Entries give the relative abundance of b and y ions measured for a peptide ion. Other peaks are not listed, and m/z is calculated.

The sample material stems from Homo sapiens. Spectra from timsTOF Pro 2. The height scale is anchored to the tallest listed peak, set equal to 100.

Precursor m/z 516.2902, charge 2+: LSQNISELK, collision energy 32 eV
Mz 260.197 h 26 ann y2
Mz 389.239 h 15 ann y3
Mz 443.225 h 17 ann b4
Mz 476.271 h 69 ann y4
Mz 556.309 h 22 ann b5
Mz 589.356 h 43 ann y5
Mz 703.398 h 100 ann y6
Mz 772.384 h 15 ann b7
Mz 831.457 h 44 ann y7
Mz 918.489 h 44 ann y8

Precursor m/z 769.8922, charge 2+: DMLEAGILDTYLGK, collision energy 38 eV
Mz 204.134 h 12 ann y2
Mz 247.075 h 68 ann b2
Mz 317.218 h 46 ann y3
Mz 360.159 h 100 ann b3
Mz 480.282 h 45 ann y4
Mz 489.201 h 84 ann b4
Mz 560.238 h 28 ann b5
Mz 581.329 h 37 ann y5
Mz 617.260 h 49 ann b6
Mz 696.356 h 60 ann y6
Mz 730.344 h 18 ann b7
Mz 809.440 h 96 ann y7
Mz 843.428 h 8 ann b8
Mz 922.524 h 20 ann y8
Mz 979.546 h 96 ann y9
Mz 1050.583 h 65 ann y10
Mz 1059.503 h 8 ann b10
Mz 1179.626 h 40 ann y11
Mz 1222.566 h 7 ann b11
Mz 1292.710 h 7 ann y12

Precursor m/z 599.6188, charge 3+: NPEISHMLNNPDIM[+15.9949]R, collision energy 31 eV
Mz 324.163 h 74 ann y5(2+)
Mz 405.184 h 40 ann b7(2+)
Mz 435.238 h 29 ann y3
Mz 454.230 h 54 ann b4
Mz 461.726 h 100 ann b8(2+)
Mz 518.748 h 60 ann b9(2+)
Mz 541.262 h 79 ann b5
Mz 550.265 h 57 ann y4
Mz 647.318 h 77 ann y5
Mz 672.313 h 75 ann y11(2+)
Mz 681.809 h 11 ann b12(2+)
Mz 728.855 h 14 ann y12(2+)
Mz 761.361 h 48 ann y6
Mz 841.903 h 51 ann y14(2+)
Mz 922.445 h 47 ann b8
Mz 1119.529 h 52 ann y9

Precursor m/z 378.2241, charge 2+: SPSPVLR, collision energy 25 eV
Mz 288.203 h 77 ann y2
Mz 369.177 h 39 ann b4
Mz 387.271 h 100 ann y3
Mz 468.245 h 58 ann b5
Mz 484.324 h 62 ann y4
Mz 581.329 h 19 ann b6

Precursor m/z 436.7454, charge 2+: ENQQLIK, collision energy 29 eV
Mz 244.093 h 23 ann b2
Mz 260.197 h 100 ann y2
Mz 372.151 h 70 ann b3
Mz 373.281 h 49 ann y3
Mz 500.210 h 59 ann b4
Mz 501.340 h 60 ann y4
Mz 613.294 h 55 ann b5
Mz 629.398 h 34 ann y5
Mz 726.378 h 10 ann b6
Mz 743.441 h 12 ann y6

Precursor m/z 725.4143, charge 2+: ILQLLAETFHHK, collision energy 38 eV
Mz 227.175 h 68 ann b2
Mz 355.234 h 70 ann b3
Mz 468.318 h 85 ann b4
Mz 568.299 h 86 ann y4
Mz 652.439 h 17 ann b6
Mz 669.347 h 58 ann y5
Mz 798.389 h 18 ann y6
Mz 869.426 h 100 ann y7
Mz 982.510 h 92 ann y8
Mz 1095.595 h 52 ann y9
Mz 1223.653 h 39 ann y10

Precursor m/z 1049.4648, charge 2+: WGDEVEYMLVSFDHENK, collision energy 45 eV
Mz 390.198 h 98 ann y3
Mz 488.178 h 70 ann b4
Mz 527.257 h 70 ann y4
Mz 587.246 h 81 ann b5
Mz 642.284 h 39 ann y5
Mz 716.289 h 31 ann b6
Mz 789.353 h 86 ann y6
Mz 876.385 h 100 ann y7
Mz 879.352 h 42 ann b7
Mz 975.453 h 44 ann y8
Mz 1010.392 h 41 ann b8
Mz 1088.537 h 19 ann y9

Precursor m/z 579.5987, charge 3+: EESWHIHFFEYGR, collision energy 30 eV
Mz 232.140 h 37 ann y2
Mz 259.092 h 24 ann b2
Mz 346.124 h 37 ann b3
Mz 395.204 h 100 ann y3
Mz 409.695 h 39 ann y6(2+)
Mz 460.206 h 45 ann b7(2+)
Mz 478.225 h 47 ann y7(2+)
Mz 524.246 h 23 ann y4
Mz 533.741 h 28 ann b8(2+)
Mz 534.767 h 21 ann y8(2+)
Mz 603.296 h 60 ann y9(2+)
Mz 607.275 h 33 ann b9(2+)
Mz 669.263 h 14 ann b5
Mz 671.315 h 91 ann y5
Mz 696.336 h 70 ann y10(2+)
Mz 739.852 h 17 ann y11(2+)
Mz 782.347 h 9 ann b6
Mz 804.373 h 31 ann y12(2+)
Mz 818.383 h 45 ann y6
Mz 919.406 h 21 ann b7
Mz 955.442 h 24 ann y7
Mz 1068.526 h 26 ann y8

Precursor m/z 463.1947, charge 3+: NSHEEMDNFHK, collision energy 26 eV
Mz 468.184 h 100 ann b4
Mz 525.221 h 70 ann y8(2+)
Mz 593.751 h 43 ann y9(2+)
Mz 597.226 h 48 ann b5
Mz 637.267 h 48 ann y10(2+)
Mz 660.310 h 80 ann y5
Mz 791.350 h 18 ann y6
Mz 920.393 h 18 ann y7

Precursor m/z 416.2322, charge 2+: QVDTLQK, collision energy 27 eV
Mz 228.134 h 25 ann b2
Mz 275.171 h 40 ann y2
Mz 343.161 h 16 ann b3
Mz 388.255 h 22 ann y3
Mz 444.209 h 31 ann b4
Mz 489.303 h 90 ann y4
Mz 557.293 h 6 ann b5
Mz 604.330 h 100 ann y5
Mz 685.352 h 6 ann b6
Mz 703.398 h 29 ann y6

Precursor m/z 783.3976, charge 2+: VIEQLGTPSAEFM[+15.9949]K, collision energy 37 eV
Mz 213.160 h 37 ann b2
Mz 294.148 h 25 ann y2
Mz 342.202 h 41 ann b3
Mz 441.217 h 55 ann y3
Mz 470.261 h 87 ann b4
Mz 570.259 h 21 ann y4
Mz 583.345 h 45 ann b5
Mz 640.366 h 31 ann b6
Mz 641.296 h 43 ann y5
Mz 728.328 h 39 ann y6
Mz 741.414 h 39 ann b7
Mz 825.381 h 100 ann y7
Mz 926.429 h 21 ann y8
Mz 983.450 h 23 ann y9
Mz 1096.534 h 41 ann y10
Mz 1224.593 h 10 ann y11
Mz 1353.635 h 10 ann y12

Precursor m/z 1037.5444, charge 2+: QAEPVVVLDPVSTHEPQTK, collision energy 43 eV
Mz 200.103 h 36 ann b2
Mz 329.146 h 100 ann b3
Mz 473.272 h 41 ann y4
Mz 525.267 h 13 ann b5
Mz 624.335 h 42 ann b6
Mz 723.404 h 48 ann b7
Mz 836.488 h 56 ann b8
Mz 840.421 h 14 ann y7
Mz 927.453 h 23 ann y8
Mz 951.515 h 53 ann b9
Mz 1123.574 h 30 ann y10